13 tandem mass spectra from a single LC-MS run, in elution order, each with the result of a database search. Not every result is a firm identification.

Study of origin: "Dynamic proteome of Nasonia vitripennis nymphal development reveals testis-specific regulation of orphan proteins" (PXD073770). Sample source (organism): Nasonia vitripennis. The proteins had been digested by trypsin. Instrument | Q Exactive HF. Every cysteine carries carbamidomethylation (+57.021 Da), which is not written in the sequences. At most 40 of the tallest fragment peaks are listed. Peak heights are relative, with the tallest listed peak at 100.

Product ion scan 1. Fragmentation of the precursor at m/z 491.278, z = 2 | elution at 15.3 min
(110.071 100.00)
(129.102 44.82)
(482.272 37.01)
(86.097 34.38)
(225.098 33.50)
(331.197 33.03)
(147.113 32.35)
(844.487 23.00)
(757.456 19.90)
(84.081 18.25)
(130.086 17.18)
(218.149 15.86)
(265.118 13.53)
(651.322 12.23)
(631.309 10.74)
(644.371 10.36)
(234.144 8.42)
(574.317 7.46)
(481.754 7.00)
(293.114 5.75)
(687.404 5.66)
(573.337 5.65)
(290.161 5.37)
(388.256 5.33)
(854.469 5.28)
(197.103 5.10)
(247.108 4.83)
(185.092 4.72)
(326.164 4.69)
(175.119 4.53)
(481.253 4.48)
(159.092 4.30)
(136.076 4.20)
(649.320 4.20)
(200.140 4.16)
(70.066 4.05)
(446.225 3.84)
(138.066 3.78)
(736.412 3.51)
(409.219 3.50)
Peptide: HSLAGQGLAK
Reliability: 0.99
Modifications: none
Chemical formula: C42H72N14O13
Monoisotopic mass: 980.5403 Da
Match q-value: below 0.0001
Residues whose order the peaks leave open: G5-Q6
Fragment annotation:
mz,ion
147.113,y1
218.149,y2
388.256,y4
573.337,y6
644.371,y7
757.456,y8
844.487,y9
225.098,b2
409.219,b4
651.322,b7
326.164,b7(2+)
129.102,y1-H2O
130.086,y1-NH3
200.140,y2-H2O
197.103,a2
482.272,parent-H2O(2+)
84.081,immonium K-NH3
86.097,immonium L/I
110.071,immonium H
Probable second peptide in the scan: EYIKDPSK (2+, m/z 490.26): y2 234.144, b2 293.114, y3 331.197, y4 446.225, y5 574.317, b5 649.320, y6 687.404

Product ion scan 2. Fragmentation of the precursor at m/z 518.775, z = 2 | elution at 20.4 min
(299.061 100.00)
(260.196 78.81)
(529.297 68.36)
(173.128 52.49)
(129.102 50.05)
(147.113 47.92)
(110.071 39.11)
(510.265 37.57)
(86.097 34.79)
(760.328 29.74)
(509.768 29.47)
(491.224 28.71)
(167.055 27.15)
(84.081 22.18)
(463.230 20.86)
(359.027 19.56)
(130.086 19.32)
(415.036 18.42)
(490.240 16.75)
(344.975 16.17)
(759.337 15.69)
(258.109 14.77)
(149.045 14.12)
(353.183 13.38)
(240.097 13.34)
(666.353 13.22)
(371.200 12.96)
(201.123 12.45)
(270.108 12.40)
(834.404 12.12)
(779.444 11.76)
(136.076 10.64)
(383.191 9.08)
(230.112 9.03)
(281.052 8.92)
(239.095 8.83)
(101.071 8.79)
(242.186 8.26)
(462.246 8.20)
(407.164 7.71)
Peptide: QEIHPGDLK
Reliability: 0.99
Modifications: none
Chemical formula: C45H73N13O15
Monoisotopic mass: 1035.5349 Da
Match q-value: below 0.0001
Residues whose order the peaks leave open: Q1-E2, P5-D7
Fragment annotation:
mz,ion
147.113,y1
260.196,y2
529.297,y5
666.353,y6
779.444,y7
258.109,b2
129.102,y1-H2O
130.086,y1-NH3
242.186,y2-H2O
240.097,b2-H2O
353.183,b3-H2O
490.240,b4-H2O
491.224,b4-NH3
759.337,b7-H2O
760.328,b7-NH3
101.071,a1
230.112,a2
509.768,parent-H2O(2+)
510.265,parent-NH3(2+)
270.108,int PGD
383.191,int PGDL
407.164,int HPGD
84.081,immonium K-NH3
86.097,immonium L/I
110.071,immonium H

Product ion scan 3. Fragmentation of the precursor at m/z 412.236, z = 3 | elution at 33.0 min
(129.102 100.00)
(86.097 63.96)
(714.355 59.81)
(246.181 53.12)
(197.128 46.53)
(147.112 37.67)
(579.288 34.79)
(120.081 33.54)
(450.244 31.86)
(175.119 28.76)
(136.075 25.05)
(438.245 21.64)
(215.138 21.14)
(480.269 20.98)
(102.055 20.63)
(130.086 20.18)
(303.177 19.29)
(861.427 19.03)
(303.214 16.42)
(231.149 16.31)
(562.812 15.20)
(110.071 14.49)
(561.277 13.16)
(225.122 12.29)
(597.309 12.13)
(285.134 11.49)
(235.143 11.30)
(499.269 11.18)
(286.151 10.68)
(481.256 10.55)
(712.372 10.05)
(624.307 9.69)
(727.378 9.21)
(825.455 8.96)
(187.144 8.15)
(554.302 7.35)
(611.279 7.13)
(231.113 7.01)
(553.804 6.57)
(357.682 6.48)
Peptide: KFPTRPFDVK
Reliability: 0.90
Modifications: none
Chemical formula: C59H91N15O14
Monoisotopic mass: 1233.6870 Da
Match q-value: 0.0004
Residues whose order the peaks leave open: P3-D8
Fragment annotation:
mz,ion
147.112,y1
246.181,y2
480.269,y8(2+)
553.804,y9(2+)
129.102,y1-H2O
130.086,y1-NH3
120.081,immonium F
554.302,y9(2+) iso1

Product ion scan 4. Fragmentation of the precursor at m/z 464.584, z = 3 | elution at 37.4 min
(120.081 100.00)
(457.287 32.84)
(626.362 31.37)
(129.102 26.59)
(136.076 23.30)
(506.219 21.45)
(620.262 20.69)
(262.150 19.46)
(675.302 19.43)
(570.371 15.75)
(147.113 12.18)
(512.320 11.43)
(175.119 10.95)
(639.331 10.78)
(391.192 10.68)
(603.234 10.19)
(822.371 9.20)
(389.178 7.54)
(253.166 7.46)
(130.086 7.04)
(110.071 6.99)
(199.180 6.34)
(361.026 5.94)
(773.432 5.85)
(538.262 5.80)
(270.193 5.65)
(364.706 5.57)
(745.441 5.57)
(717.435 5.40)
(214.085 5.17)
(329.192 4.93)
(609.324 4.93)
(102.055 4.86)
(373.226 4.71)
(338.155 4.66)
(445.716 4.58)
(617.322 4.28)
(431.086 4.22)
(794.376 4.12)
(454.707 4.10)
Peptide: CRFPNFIGRPK
Reliability: 0.90
Modifications: only the fixed ones
Chemical formula: C63H98N20O14S
Monoisotopic mass: 1390.7292 Da
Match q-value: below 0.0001
Residues whose order the peaks leave open: C1-N5, G8-P10
Fragment annotation:
mz,ion
147.113,y1
457.287,y4
570.371,y5
717.435,y6
675.302,b5
338.155,b5(2+)
822.371,b6
129.102,y1-H2O
130.086,y1-NH3
794.376,a6
120.081,immonium F
Probable second peptide in the scan: LRLENFNDESR (3+, m/z 464.90): y1 175.119, y2 262.150, b2 270.193, y3 391.192, y4 506.219, b4 512.320, y5 620.262, b5 626.362, b6 773.432

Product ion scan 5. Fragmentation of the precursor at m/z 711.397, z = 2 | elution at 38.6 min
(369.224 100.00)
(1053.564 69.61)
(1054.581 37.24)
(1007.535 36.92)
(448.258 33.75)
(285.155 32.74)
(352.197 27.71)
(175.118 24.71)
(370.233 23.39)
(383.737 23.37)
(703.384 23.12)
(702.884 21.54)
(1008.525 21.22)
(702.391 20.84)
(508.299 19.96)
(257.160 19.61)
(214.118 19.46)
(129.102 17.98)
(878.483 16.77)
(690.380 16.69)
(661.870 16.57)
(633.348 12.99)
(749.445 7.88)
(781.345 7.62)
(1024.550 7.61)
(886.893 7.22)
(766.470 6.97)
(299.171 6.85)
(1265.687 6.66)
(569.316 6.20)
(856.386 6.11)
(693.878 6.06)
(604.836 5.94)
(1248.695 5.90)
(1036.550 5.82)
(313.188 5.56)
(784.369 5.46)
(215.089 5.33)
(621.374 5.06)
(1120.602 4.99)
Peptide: VGGAIEEQLRPPR
Reliability: 0.99
Modifications: none
Chemical formula: C61H104N20O19
Monoisotopic mass: 1420.7787 Da
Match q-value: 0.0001
Residues whose order the peaks leave open: V1-G2, Q8-R10
Fragment annotation:
mz,ion
175.118,y1
369.224,y3
766.470,y6
383.737,y6(2+)
448.258,y7(2+)
1024.550,y8
569.316,y9(2+)
604.836,y10(2+)
1265.687,y11
633.348,y11(2+)
214.118,b3
285.155,b4
1053.564,b10
352.197,y3-NH3
508.299,y4-NH3
749.445,y6-NH3
878.483,y7-NH3
1120.602,y9-NH3
129.102,a2
257.160,a4
702.391,parent-H2O(2+)
702.884,parent-NH3(2+)
299.171,int GGAI
703.384,parent-NH3(2+) iso1

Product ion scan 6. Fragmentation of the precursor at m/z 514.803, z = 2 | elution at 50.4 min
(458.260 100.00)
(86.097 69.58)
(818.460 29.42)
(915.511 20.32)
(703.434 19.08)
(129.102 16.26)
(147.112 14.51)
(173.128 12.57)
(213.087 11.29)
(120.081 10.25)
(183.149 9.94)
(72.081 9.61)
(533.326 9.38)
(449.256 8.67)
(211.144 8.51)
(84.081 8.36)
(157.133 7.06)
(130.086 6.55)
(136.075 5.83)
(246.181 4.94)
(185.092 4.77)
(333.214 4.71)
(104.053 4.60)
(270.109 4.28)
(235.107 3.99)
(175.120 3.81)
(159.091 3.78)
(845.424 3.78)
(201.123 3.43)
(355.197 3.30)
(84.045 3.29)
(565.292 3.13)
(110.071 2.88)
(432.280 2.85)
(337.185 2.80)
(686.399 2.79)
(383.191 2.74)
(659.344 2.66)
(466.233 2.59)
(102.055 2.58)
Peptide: IPDGLTVSVK
Reliability: 0.99
Modifications: none
Chemical formula: C46H81N11O15
Monoisotopic mass: 1027.5914 Da
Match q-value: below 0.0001
Residues whose order the peaks leave open: none
Fragment annotation:
mz,ion
147.112,y1
246.181,y2
333.214,y3
432.280,y4
533.326,y5
703.434,y7
818.460,y8
915.511,y9
458.260,y9(2+)
211.144,b2
383.191,b4
129.102,y1-H2O
130.086,y1-NH3
449.256,y9-H2O(2+)
183.149,a2
355.197,a4
173.128,int TV-CO
185.092,int PD-CO
201.123,int TV
213.087,int PD
270.109,int PDG
72.081,immonium V
84.081,immonium K-NH3
86.097,immonium L/I

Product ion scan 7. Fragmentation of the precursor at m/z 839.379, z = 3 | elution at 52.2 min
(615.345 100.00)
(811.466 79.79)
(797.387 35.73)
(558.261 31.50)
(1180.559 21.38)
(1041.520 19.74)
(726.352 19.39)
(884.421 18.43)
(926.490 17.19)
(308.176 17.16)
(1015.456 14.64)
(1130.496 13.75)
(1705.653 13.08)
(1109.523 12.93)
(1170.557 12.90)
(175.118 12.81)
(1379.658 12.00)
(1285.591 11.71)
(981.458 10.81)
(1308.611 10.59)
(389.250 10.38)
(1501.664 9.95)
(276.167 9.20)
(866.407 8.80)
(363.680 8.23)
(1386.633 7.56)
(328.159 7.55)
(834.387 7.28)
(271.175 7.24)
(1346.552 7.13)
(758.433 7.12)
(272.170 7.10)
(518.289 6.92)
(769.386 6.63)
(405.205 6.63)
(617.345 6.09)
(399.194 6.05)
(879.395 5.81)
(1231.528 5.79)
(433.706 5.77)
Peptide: ERASNPAASMDTDEDDPVPEITR
Reliability: 0.98
Modifications: none
Chemical formula: C101H162N30O43S
Monoisotopic mass: 2515.1133 Da
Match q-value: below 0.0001
Residues whose order the peaks leave open: E1-N5, P17-V18
Fragment annotation:
mz,ion
175.118,y1
276.167,y2
389.250,y3
518.289,y4
615.345,y5
308.176,y5(2+)
811.466,y7
926.490,y8
1041.520,y9
1170.557,y10
1285.591,y11
1386.633,y12
1501.664,y13
558.261,b5
328.159,b6(2+)
726.352,b7
363.680,b7(2+)
797.387,b8
399.194,b8(2+)
884.421,b9
1015.456,b10
1130.496,b11
1231.528,b12
1346.552,b13
1705.653,b16
866.407,b9-H2O
433.706,b9-H2O(2+)

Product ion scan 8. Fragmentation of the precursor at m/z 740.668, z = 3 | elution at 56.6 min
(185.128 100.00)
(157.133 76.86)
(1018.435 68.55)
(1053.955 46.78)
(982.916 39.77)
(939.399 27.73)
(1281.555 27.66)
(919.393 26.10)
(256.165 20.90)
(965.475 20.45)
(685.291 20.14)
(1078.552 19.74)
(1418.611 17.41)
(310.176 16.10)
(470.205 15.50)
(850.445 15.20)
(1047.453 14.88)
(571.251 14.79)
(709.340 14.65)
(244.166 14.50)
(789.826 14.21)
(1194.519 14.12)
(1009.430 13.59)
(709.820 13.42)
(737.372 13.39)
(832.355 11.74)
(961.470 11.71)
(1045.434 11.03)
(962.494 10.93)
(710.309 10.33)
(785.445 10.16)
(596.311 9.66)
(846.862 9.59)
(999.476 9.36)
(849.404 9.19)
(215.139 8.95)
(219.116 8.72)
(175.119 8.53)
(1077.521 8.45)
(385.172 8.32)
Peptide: IAASGELCHSFQSFNTCYK
Reliability: 0.99
Modifications: only the fixed ones
Chemical formula: C96H142N26O31S2
Monoisotopic mass: 2218.9776 Da
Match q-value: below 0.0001
Residues whose order the peaks leave open: G5-L7, Y18-K19
Fragment annotation:
mz,ion
310.176,y2
470.205,y3
571.251,y4
685.291,y5
832.355,y6
919.393,y7
1047.453,y8
1194.519,y9
1281.555,y10
1418.611,y11
789.826,y12(2+)
939.399,y15(2+)
982.916,y16(2+)
1018.435,y17(2+)
1053.955,y18(2+)
185.128,b2
256.165,b3
1009.430,y17-H2O(2+)
1045.434,y18-NH3(2+)
157.133,a2

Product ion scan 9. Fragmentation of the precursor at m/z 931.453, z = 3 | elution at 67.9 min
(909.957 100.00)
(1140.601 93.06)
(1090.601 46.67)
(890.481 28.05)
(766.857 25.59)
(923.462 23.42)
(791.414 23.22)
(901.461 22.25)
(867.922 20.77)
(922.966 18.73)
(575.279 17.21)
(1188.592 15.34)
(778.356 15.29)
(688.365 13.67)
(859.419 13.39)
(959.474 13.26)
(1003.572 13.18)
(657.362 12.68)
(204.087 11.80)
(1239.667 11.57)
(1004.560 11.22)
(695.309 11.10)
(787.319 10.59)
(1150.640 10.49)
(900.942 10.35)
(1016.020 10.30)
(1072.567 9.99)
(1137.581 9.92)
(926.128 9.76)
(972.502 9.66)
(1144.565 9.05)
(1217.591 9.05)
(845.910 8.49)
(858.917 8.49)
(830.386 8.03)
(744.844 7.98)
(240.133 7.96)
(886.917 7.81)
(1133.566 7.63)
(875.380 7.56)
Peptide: GSNTCELIFENCKVPAANVLGQENK
Reliability: 0.90
Modifications: only the fixed ones
Chemical formula: C117H190N34O41S2
Monoisotopic mass: 2791.3269 Da
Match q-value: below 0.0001
Residues whose order the peaks leave open: G1-E6, F9-K13, P15-A16, N18-V19, G21-K25
Fragment annotation:
mz,ion
575.279,y5
688.365,y6
901.461,y8
972.502,y9
1140.601,y11
1239.667,y12
959.474,y17(2+)
1016.020,y18(2+)
1072.567,y19(2+)
875.380,b8
240.133,int PAA

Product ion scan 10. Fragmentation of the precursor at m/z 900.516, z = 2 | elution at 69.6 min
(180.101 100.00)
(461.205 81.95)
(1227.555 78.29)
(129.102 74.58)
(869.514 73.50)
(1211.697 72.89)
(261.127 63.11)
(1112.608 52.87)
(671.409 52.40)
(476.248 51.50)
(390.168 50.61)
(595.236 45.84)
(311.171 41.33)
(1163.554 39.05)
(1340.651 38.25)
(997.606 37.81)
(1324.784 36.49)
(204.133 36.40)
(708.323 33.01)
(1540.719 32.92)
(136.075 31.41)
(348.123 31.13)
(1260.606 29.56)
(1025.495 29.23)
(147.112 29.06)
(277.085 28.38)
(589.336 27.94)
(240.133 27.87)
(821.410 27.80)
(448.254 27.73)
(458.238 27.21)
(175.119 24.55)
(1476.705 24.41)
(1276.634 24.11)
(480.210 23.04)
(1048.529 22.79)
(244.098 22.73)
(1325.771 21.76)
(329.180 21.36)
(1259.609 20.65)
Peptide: GISAFIVDKPTPGLSLGK
Reliability: 0.90
Modifications: none
Chemical formula: C83H138N20O24
Monoisotopic mass: 1799.0193 Da
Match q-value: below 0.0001
Residues whose order the peaks leave open: G1-A4, V7-D8, P10-T11, P12-L16
Fragment annotation:
mz,ion
147.112,y1
204.133,y2
671.409,y7
869.514,y9
997.606,y10
1211.697,y12
1324.784,y13
329.180,b4
476.248,b5
589.336,b6
129.102,y1-H2O
240.133,b3-H2O
311.171,b4-H2O
458.238,b5-H2O
1112.608,b11-NH3
448.254,a5
Probable second peptide in the scan: IM(ox)EAIDSGFIIDEM(ox)GK (2+, m/z 900.92): b2 261.127, b3 390.168, b4 461.205, y4 480.210, y5 595.236, y6 708.323, y7 821.410, y9 1025.495, y11 1227.555, y14 1540.719

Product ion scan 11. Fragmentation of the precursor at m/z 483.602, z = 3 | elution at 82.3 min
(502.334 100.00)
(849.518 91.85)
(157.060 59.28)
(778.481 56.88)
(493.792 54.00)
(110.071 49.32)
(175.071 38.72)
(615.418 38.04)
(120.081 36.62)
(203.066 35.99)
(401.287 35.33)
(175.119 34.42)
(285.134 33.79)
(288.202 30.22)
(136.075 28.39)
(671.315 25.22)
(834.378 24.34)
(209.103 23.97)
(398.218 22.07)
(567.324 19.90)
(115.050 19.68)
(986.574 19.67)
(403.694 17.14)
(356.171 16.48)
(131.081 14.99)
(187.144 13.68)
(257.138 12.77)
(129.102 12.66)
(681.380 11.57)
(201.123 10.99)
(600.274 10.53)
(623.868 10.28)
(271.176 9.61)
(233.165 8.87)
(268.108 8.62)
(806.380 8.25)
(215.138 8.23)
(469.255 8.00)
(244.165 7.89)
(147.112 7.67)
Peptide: SDIFHAYITLLR
Reliability: 0.99
Modifications: none
Chemical formula: C68H105N17O18
Monoisotopic mass: 1447.7823 Da
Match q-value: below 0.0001
Residues whose order the peaks leave open: none
Fragment annotation:
mz,ion
175.119,y1
288.202,y2
401.287,y3
502.334,y4
615.418,y5
778.481,y6
849.518,y7
986.574,y8
493.792,y8(2+)
567.324,y9(2+)
623.868,y10(2+)
681.380,y11(2+)
203.066,b2
600.274,b5
671.315,b6
834.378,b7
271.176,y2-NH3
175.071,a2
806.380,a7
187.144,int IT-CO
209.103,int HA
215.138,int IT
257.138,int FH-CO
285.134,int FH
356.171,int FHA
398.218,int IFH
469.255,int IFHA
110.071,immonium H
120.081,immonium F
136.075,immonium Y

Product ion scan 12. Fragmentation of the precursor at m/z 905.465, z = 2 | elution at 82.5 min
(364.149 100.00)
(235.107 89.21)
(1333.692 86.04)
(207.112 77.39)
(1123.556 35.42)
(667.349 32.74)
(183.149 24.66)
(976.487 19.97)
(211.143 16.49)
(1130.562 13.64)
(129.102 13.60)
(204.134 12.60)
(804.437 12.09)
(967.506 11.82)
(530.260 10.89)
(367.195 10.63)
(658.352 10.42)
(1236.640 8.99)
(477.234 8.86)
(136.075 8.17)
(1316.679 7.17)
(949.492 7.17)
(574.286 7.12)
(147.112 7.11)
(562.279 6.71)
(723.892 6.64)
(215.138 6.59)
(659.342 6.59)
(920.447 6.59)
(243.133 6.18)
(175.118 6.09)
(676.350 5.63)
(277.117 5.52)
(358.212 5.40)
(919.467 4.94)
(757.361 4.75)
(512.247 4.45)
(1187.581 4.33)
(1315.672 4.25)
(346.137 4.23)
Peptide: SFELPIFGNFKYYGK
Reliability: 0.99
Modifications: none
Chemical formula: C90H124N18O22
Monoisotopic mass: 1808.9138 Da
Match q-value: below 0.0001
Residues whose order the peaks leave open: S1-F2, N9-F10
Fragment annotation:
mz,ion
147.112,y1
204.134,y2
367.195,y3
530.260,y4
658.352,y5
919.467,y7
976.487,y8
1123.556,y9
562.279,y9(2+)
1236.640,y10
1333.692,y11
667.349,y11(2+)
723.892,y12(2+)
235.107,b2
364.149,b3
477.234,b4
574.286,b5
129.102,y1-H2O
512.247,y4-H2O
346.137,b3-H2O
207.112,a2
183.149,int LP-CO
211.143,int LP
215.138,int EL-CO
243.133,int EL
277.117,int FE
358.212,int PIF
136.075,immonium Y

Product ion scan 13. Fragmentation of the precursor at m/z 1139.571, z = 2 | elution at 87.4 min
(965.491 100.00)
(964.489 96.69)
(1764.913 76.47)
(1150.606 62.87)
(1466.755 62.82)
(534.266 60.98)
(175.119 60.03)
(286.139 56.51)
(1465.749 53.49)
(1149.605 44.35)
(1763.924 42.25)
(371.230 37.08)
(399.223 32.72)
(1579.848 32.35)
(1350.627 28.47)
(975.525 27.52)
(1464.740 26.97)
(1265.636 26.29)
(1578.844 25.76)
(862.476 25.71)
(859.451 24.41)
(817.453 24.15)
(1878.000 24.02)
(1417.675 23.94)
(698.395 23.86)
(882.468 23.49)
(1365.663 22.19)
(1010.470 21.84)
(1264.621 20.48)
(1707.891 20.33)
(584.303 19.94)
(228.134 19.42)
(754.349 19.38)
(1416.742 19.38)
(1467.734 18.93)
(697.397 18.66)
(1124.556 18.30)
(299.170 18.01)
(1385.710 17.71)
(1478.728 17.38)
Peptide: DALNGSEILGQAVGVDWCFVK
Reliability: 0.60
Could also be: TMGLAATESGSSAPTVRSATARR - 0.10
The evidence is split between these peptides.
Fragment annotation under the best match:
mz,ion
1010.470,y8
1365.663,y12
1478.728,y13